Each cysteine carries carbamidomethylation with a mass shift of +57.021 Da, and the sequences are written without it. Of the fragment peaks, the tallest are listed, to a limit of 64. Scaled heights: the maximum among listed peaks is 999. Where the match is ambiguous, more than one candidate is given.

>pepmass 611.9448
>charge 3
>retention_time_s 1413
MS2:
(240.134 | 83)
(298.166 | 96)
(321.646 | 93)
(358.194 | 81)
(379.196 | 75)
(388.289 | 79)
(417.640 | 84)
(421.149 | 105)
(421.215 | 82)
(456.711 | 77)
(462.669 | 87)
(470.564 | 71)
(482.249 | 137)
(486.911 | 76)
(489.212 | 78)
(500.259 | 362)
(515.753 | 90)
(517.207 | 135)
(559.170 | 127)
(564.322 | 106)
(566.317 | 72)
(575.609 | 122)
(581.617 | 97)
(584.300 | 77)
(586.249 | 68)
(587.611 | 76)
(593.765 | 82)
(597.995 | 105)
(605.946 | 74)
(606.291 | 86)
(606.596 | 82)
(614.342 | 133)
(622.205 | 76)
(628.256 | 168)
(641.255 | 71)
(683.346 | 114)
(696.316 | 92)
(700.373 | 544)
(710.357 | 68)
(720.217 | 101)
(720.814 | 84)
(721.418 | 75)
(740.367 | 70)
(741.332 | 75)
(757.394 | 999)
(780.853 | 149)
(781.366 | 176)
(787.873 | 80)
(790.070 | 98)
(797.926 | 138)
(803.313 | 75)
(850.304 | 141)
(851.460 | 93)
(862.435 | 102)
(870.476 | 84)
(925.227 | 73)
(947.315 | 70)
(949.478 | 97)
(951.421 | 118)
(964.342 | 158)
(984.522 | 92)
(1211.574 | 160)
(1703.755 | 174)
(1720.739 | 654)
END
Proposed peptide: ICDQW(diox)DNLGSLTHSR [probable, 85%]
Chemical formula: C75H116N24O28S
Calculated monoisotopic mass: 1832.8112 Da
Error: +0.8 ppm
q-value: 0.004
Order not fixed by the main ion series: D3-Q4, W5-D6, S10-L11, T12-R15
Fragment ions:
mz,ion
298.166,y(5)-H2O++
379.196,y(7)++
482.249,y(4)-H2O+
489.212,a(4)+
500.259,y(4)+
517.207,b(4)+
605.946,precursor-H2O+++
683.346,y(6)-NH3+
700.373,y(6)+
740.367,y(7)-NH3+
757.394,y(7)+
780.853,y(13)++
850.304,b(6)+
870.476,y(8)+
947.315,b(7)-NH3+
964.342,b(7)+
984.522,y(9)+
1720.739,y(14)+

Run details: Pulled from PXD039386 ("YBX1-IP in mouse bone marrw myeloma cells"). Sample: Mus musculus. Conditions of this sample: material: bone marrow myeloma cells; treatment: immunoprecipitation with anti-YBX1 antibody; extract: YBX1 immunoprecipitate, in-gel trypsin digest. Proteolysis was carried out with trypsin. The peptide ions were fragmented by CID; the mass spectrometer was Q Exactive HF.